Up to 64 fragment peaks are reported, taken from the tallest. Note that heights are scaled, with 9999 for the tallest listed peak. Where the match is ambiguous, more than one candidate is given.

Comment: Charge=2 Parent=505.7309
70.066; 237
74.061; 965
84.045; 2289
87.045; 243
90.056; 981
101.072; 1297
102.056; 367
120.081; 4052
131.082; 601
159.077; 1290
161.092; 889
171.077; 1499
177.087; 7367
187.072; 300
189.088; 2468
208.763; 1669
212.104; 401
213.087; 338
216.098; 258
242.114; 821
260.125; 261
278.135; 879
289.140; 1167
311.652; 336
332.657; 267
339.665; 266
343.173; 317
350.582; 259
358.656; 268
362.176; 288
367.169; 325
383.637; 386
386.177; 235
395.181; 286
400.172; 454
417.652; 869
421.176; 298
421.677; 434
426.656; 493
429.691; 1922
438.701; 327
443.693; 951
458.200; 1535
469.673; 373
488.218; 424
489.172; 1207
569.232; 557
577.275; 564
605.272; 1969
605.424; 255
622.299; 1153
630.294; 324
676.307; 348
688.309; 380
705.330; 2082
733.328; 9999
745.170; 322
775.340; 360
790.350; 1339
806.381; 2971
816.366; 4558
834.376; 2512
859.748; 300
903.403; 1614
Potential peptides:
#1 GERDFQTSA, near certain
Elemental formula: C41H63N13O17
Calculated mass: 1009.4465 Da
Error: +0.8 ppm
Matched intensity: 72%
Bonds covered: 7 of 8
Source protein: KAT8 regulatory NSL complex subunit 3 (KANSL3, Q9P2N6)
Taxon: Homo sapiens
Fragment annotation: 90.056 = y1; 177.087 = y2; 278.135 = y3; 187.072 = b2; 343.173 = b3; 458.200 = b4; 605.272 = b5; 733.328 = b6; 367.169 = b6^2+; 834.376 = b7; 260.125 = y3-18; 806.381 = y7-18; 358.656 = b6-17^2+; 816.366 = b7-18; 903.403 = b8-18; 159.077 = a2; 577.275 = a5; 705.330 = a6; 161.092 = int TS-28; 171.077 = int TS-18; 189.088 = int TS; 74.061 = T immonium; 84.045 = E-18 immonium; 101.072 = Q immonium; 102.056 = E immonium; 120.081 = F immonium

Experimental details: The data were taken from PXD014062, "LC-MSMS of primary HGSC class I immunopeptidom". The material is from Homo sapiens. Tumor homogenized in CHAPS lysis buffer; MHC class I peptides immunoprecipitated with W6/32 antibody beads, dried; nano-LC C18 56-min gradient on Q Exactive HF, data-dependent top-20 MS/MS. Conditions of this sample: material: ovarian tumor tissue; clinical group: high-grade serous ovarian carcinoma; extract: MHC class I immunoprecipitated peptides (W6/32). The workflow contained no protease digestion step. MS/MS acquired on Q Exactive HF.